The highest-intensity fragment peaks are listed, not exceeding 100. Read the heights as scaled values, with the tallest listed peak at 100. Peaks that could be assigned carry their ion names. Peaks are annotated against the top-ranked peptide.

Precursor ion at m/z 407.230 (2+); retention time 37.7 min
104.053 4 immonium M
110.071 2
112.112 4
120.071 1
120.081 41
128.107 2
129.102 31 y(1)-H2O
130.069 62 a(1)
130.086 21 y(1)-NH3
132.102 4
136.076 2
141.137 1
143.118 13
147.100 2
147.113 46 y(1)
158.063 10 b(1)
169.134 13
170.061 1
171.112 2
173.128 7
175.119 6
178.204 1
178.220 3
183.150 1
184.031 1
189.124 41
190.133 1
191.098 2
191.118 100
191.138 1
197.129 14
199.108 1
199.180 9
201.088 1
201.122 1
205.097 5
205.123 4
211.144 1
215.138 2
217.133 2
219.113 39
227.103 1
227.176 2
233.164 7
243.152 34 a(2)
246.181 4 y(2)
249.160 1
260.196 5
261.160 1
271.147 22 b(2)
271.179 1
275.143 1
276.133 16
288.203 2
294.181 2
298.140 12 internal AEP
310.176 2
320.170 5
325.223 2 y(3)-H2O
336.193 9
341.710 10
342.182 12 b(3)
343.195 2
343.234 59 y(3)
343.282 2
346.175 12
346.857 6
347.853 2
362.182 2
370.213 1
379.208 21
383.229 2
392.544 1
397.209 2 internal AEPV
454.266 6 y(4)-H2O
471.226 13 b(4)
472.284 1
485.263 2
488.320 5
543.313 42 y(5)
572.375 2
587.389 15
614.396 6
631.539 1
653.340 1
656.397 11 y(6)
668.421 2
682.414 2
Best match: (+26.02)-MLAEPVK
Match confidence: probable, 85%
Monoisotopic mass: 812.4466 Da; Intensity explained: 45%; Backbone bonds with an ion: 6 of 6; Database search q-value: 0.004; Precursor neutral mass: 812.445 Da

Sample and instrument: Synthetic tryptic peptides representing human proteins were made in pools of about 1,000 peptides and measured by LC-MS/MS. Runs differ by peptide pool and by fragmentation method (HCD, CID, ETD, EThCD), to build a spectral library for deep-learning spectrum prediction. Sample details: run type: standard; material: synthetic tryptic peptide pool. Spectra were recorded on Orbitrap Fusion ETD using HCD fragmentation. Origin: chemical peptide synthesis.